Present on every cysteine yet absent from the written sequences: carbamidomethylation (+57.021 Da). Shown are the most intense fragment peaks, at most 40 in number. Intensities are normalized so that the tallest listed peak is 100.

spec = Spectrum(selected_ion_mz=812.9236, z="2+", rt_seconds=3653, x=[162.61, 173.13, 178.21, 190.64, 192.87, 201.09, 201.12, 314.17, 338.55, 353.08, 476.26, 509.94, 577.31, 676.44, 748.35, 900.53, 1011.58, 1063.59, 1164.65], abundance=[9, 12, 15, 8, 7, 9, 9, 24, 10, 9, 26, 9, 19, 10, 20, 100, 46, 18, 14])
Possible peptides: {"SLMETYPLLTPGFR": "probable, 90%"}
Modifications: none
Precursor mass error: -0.3 ppm
Share of listed intensity explained: 49%
Cleavages seen: 5 of 13
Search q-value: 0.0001
Protein's organism: Mycolicibacterium smegmatis
Residues whose order the peaks leave open: S1-L2, M3-T5, P7-L9, P11-R14
Fragment assignments: 173.13 a2+ | 201.12 b2+ | 476.26 y4+ | 577.31 y5+ | 900.53 y8+ | 1063.59 y9+

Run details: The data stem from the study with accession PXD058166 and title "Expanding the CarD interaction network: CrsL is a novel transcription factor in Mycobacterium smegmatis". The sample was obtained from Mycolicibacterium smegmatis. Conditions of this sample: material: cells; genotype: ApeB-FLAG; treatment: anhydrotetracycline induction; dose: 10 ng/mL anhydrotetracycline; time: stationary phase (24 h); medium: Middlebrook 7H9 with 0.2% glycerol and 0.05% Tween 80; extract: anti-FLAG immunoprecipitation eluate. The peptides result from digestion with trypsin. Run on Orbitrap Fusion Lumos, fragmented with HCD.